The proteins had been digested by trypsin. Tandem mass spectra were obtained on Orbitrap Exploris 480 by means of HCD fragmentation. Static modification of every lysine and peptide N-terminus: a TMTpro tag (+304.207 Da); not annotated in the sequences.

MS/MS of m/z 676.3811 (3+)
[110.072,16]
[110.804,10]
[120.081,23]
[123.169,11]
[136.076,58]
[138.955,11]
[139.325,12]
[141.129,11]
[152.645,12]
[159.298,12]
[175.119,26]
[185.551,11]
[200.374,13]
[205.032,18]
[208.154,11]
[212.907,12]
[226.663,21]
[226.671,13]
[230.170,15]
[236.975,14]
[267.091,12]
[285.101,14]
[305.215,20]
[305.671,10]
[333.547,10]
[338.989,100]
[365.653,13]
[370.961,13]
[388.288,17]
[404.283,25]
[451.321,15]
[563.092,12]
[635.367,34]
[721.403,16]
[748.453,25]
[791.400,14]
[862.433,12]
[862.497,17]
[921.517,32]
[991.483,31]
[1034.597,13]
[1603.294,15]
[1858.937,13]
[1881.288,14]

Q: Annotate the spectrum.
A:
y1 +R: 175.119
y6: 721.403
y8 +SL: 921.517
y9 +L: 1034.597
b1 +V: 404.283
b4 +SGS: 635.367
b5 +I: 748.453
b6 +N: 862.497
immonium F: 120.081
tag ion: 305.215

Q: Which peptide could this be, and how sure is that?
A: VSGSINMLSLTQGLFR
ID confidence: 99%